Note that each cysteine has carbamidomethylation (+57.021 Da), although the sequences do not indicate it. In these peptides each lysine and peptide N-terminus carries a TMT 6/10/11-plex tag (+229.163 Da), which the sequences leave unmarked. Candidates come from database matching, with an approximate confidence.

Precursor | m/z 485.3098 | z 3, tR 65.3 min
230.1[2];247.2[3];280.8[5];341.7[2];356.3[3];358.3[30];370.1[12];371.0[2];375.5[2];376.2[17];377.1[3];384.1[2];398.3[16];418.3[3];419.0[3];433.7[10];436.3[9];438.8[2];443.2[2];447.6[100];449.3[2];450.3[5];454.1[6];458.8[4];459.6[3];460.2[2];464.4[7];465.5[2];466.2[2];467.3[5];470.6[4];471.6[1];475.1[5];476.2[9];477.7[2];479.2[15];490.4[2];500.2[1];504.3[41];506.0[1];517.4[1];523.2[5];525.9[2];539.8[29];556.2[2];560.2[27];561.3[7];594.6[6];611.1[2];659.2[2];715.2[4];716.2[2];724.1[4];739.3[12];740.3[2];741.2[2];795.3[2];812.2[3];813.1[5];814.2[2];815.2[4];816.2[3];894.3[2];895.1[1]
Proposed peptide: VHTDLVIAK
Probability correct: 0.95
Elemental formula: C61[13C]8H118N14[15N]2O17; Theoretical neutral mass: 1452.9070 Da; Precursor mass error: +0.4 ppm; Explained intensity: 59%; Backbone bonds with an ion: 5 of 8; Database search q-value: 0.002; Protein match: AT-rich interactive domain-containing protein 4B (Arid4b, A2CG63); Order taken from the database: V1-D4
Peak assignments: 341.7 [b4++], 358.3 [y1-H2O], 376.2 [y1], 377.1 [y1 isotope], 398.3 [b5++], 447.6 [b6++], 479.2 [p-H2O+++], 504.3 [b7++], 539.8 [b8++], 560.2 [y3], 561.3 [y3 isotope]

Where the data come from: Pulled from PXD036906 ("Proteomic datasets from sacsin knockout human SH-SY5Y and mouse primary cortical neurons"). The specimen is from Mus musculus. Enzymatic digestion was performed using trypsin. Spectra were acquired by CID fragmentation. Low-resolution MS/MS; allow 0.5 m/z on fragment masses.